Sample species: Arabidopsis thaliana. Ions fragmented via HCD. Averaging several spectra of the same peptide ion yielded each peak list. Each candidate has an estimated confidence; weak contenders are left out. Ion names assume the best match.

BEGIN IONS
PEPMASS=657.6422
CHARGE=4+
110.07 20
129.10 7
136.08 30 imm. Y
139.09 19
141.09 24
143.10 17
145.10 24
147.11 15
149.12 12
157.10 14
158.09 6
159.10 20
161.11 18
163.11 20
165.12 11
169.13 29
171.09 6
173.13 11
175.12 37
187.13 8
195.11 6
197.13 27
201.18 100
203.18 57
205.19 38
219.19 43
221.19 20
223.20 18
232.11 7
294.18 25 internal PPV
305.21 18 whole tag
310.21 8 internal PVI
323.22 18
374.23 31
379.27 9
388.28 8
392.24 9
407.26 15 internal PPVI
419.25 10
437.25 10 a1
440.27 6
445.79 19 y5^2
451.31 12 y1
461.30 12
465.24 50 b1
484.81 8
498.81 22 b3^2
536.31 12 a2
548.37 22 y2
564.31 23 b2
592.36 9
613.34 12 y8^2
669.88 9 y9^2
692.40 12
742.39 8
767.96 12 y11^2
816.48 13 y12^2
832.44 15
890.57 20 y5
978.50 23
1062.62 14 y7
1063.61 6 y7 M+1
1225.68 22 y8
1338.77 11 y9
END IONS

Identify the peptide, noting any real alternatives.
[iTRAQ8plex]-C[Carbamidomethyl]VK[iTRAQ8plex]PPVIYGDVSRPK[iTRAQ8plex] (prob. 0.99)